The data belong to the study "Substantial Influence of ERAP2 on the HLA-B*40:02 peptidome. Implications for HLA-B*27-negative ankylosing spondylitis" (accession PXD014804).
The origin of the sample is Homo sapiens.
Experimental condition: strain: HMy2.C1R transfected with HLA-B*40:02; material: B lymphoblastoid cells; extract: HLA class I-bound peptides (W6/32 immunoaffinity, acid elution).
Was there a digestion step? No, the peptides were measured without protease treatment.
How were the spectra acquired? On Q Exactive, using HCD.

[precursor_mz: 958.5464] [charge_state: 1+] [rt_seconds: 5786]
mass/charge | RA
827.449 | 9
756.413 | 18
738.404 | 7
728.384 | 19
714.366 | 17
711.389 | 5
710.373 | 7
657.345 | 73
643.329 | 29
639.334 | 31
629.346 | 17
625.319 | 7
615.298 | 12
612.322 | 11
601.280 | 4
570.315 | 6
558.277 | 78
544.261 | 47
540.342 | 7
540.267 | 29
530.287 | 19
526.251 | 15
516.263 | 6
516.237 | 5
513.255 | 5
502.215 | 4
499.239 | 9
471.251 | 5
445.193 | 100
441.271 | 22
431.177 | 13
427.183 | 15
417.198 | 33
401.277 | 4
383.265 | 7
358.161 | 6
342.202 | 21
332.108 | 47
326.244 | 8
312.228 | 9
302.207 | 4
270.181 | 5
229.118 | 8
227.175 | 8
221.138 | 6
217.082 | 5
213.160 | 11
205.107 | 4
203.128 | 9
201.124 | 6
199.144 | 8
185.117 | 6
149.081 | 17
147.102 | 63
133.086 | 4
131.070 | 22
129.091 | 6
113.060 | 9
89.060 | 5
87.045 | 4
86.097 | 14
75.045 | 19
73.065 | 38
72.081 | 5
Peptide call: SEDIIVVAL
P(correct): 0.99
Also possible: none
PTMs: none
Calculated monoisotopic mass: 957.5383 Da
Error: +0.9 ppm
Intensity explained: 57%
Bonds covered: 7 of 8
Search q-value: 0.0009
Protein: Tyrosine-protein kinase HCK (HCK, P08631)
Organism: Homo sapiens
Fragment ions: y3 = 302.207; y4 = 401.277; b2 = 217.082; b3 = 332.108; b4 = 445.193; b5 = 558.277; b6 = 657.345; b7 = 756.413; b8 = 827.449; y4-H2O = 383.265; b4-H2O = 427.183; b5-H2O = 540.267; b6-H2O = 639.334; b7-H2O = 738.404; a4 = 417.198; a6 = 629.346; int. VV = 199.144; int. DI-CO = 201.124; int. IV = 213.160; int. II = 227.175; int. DI = 229.118; int. VVA = 270.181; int. IVV = 312.228; int. IIV = 326.244; int. DII = 342.202; int. EDI = 358.161; int. DIIV = 441.271; imm(V) = 72.081; imm(L/I) = 86.097